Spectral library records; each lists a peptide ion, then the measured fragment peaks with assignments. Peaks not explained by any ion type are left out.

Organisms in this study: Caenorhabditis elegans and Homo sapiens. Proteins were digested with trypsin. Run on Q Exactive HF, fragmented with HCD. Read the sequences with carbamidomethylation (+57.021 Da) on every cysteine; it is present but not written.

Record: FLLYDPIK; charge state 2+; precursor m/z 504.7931
70.066 15 imm P
84.081 13 imm K-NH3
86.097 65 imm L/I
88.040 3 imm D
120.081 100 imm F
129.102 13 y1-H2O
130.087 10 y1-NH3
136.076 11 imm Y
147.113 19 y1
183.149 9 internal PI-CO
185.092 3 internal DP-CO
199.181 5 internal LL-CO
211.144 6 internal PI
213.087 3 internal DP
227.176 3 internal LL
233.165 41 a2
249.162 5 internal LY-CO
260.197 3 y2
261.160 14 b2
277.154 2 internal LY
357.250 23 y3
472.275 4 y4
635.341 4 y5
748.427 10 y6
861.505 3 y7
Match confidence: high

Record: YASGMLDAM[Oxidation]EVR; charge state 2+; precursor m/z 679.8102
102.055 7 imm E
104.053 8 imm M
136.076 100 imm Y
158.093 3 y1-NH3
175.119 14 y1
207.113 31 a2
216.098 3 internal ASG
235.108 18 b2
274.187 6 y2
276.101 5 internal SGM
389.184 6 internal SGML
557.308 7 y5-CH4SO
621.302 6 y5
672.331 9 y6-CH4SO
736.329 10 y6
785.417 7 y7-CH4SO
849.413 8 y7
1037.483 3 y9
1060.511 12 y10-CH4SO
1124.515 6 y10
1131.549 3 y11-CH4SO
Match confidence: high

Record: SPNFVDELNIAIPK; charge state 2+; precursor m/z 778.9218
120.081 14 imm F
129.102 17 y1-H2O
130.086 5 y1-NH3
147.113 18 y1
157.097 22 a2
184.109 5 internal PN-CO
185.092 25 b2
212.103 15 internal PN
219.149 5 internal FV-CO
226.155 17 y2-H2O
228.134 7 internal LN
234.124 11 internal NF-CO
244.166 100 y2
245.078 5 internal DE
247.146 4 internal FV
262.119 6 internal NF
281.124 5 b3-H2O
282.108 5 b3-NH3
299.135 20 b3
299.172 6 internal NIA
357.250 10 y3
358.161 4 internal DEL
359.172 12 internal PNF
412.256 6 internal LNIA
418.208 17 a4
428.195 4 b4-H2O
428.283 7 y4
429.179 5 b4-NH3
446.203 19 b4
458.239 4 internal PNFV
472.201 6 internal DELN
517.277 6 a5
545.274 5 b5
789.348 5 b7
902.430 4 b8
1012.568 12 y9
1016.473 10 b9
1111.635 8 y10
1258.698 5 y11
Match confidence: high

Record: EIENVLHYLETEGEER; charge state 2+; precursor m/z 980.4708
136.076 21 imm Y
175.119 30 y1
185.165 7 internal VL-CO
186.123 6 internal NV-CO
213.160 7 internal VL
214.118 6 internal NV
215.139 34 a2
225.124 13 b2-H2O
226.081 7 internal EN-H2O
231.097 6 internal ET
243.133 18 b2
244.093 26 internal EN
251.151 9 internal LH
301.130 8 internal HY
304.162 25 y2
343.160 13 internal ENV
354.167 11 b3-H2O
372.177 13 b3
414.214 8 internal LHY
456.249 7 internal IENV
468.207 10 b4-H2O
486.219 23 b4
490.226 25 y4
557.292 9 a5
567.277 18 b5-H2O
585.289 31 b5
631.788 27 y10++
688.330 7 y11++
698.375 7 b6
720.317 21 y6
794.884 13 y13++
817.414 6 b7-H2O
835.434 15 b7
849.361 21 y7
859.410 9 y14++
962.444 53 y8
971.465 25 p-H2O++
998.501 11 b8
1125.507 83 y9
1262.565 100 y10
1375.651 63 y11
1474.727 10 y12
1717.797 8 y14
Match confidence: high

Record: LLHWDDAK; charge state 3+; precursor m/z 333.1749
84.081 22 imm K-NH3
86.097 100 imm L/I
101.108 3 imm K
110.072 23 imm H
129.102 33 y1-H2O
130.086 18 y1-NH3
147.113 36 y1
159.092 7 imm W
199.181 4 a2
200.139 3 y2-H2O
201.124 4 y2-NH3
218.150 25 y2
386.174 11 y6++
417.140 3 internal WDD
448.201 3 y4
554.200 7 internal HWDD
634.284 8 y5
Match confidence: high